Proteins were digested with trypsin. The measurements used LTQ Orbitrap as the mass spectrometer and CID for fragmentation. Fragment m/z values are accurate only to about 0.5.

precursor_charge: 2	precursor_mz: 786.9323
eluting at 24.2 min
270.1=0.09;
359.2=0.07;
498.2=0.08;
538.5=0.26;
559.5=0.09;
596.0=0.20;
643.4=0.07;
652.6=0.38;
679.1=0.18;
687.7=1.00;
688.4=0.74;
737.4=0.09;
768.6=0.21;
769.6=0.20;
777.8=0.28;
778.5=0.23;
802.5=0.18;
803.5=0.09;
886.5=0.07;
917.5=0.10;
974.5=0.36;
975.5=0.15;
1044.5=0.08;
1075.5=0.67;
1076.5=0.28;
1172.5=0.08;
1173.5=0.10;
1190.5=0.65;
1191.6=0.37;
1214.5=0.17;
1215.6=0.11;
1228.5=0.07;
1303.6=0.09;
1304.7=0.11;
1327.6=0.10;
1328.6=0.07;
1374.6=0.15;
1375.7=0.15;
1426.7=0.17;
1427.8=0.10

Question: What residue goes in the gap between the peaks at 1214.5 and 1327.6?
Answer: The residue matching the gap of 113.1 is leucine or isoleucine (L/I), residue mass 113.1.

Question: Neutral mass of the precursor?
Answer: 1571.850 Da, calculated as (m/z − 1.00728) × 2.

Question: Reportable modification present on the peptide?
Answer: No, nothing to report.

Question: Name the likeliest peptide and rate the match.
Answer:
1. VVAIDTGDDKAELVK 99%

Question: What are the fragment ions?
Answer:
y3	359.2
y5	559.5
y7	802.5
y8	917.5
y9	974.5
y10	1075.5
y10 2+	538.5
y11	1190.5
y11 2+	596.0
y12	1303.6
y12 2+	652.6
y13	1374.6
y13 2+	687.7
y14 2+	737.4
b3	270.1
b5	498.2
b9	886.5
b12	1214.5
b13	1327.6
b14	1426.7
y11-H2O	1172.5
y11-NH3	1173.5
y12-H2O 2+	643.4
prec-H2O 2+	777.8
y7 iso1	803.5
y9 iso1	975.5
y10 iso1	1076.5
y11 iso1	1191.6
b12 iso1	1215.6
b13 iso1	1328.6
y13 iso1	1375.7
b14 iso1	1427.8

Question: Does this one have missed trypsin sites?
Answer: 1, after K10.

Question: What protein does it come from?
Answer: Alcohol dehydrogenase (adh1, P00332), residues 200 to 214.

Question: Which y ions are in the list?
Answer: y3, y5, y7, y8, y9, y10, y11, y12, y13 and y14.